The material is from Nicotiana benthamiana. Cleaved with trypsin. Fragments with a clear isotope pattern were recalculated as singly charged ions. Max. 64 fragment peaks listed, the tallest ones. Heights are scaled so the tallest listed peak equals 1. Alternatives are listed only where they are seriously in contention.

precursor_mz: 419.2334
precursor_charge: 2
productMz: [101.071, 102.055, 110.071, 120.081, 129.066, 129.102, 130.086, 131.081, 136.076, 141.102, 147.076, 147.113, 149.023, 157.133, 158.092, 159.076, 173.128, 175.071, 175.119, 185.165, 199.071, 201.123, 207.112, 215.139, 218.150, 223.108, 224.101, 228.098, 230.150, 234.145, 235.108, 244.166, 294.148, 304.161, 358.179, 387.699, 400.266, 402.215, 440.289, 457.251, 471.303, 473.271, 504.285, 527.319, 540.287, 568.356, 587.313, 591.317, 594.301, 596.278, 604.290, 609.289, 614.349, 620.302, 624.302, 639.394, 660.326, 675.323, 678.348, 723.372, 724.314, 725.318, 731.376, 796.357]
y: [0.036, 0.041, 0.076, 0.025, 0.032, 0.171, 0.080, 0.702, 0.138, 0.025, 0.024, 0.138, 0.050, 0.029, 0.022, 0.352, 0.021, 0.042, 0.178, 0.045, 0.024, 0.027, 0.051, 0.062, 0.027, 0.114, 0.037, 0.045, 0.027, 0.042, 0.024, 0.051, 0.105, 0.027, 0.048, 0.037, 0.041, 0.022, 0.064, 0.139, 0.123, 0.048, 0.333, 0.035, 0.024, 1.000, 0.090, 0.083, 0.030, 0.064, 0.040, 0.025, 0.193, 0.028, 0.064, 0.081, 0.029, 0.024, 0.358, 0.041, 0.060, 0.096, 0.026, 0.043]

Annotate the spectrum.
{"y5": 568.356, "y1-18": 129.102, "y1": 147.113, "y4": 471.303, "y6": 639.394, "y1-17": 130.086, "y2": 244.166, "y3": 400.266, "Q immonium": 101.071, "b6": 594.301, "b2": 199.071}

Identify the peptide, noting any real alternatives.
[Gln->pyro-Glu]-QSAPARPK
Estimated confidence: 0.99

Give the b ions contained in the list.
b2 and b6.

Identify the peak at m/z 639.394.
What appears at m/z 639.394 is y6, namely the last 6 residues (APARPK), charge 1+.

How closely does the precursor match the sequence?
Since the calculated m/z is 419.2325, the error works out to +2.1 ppm.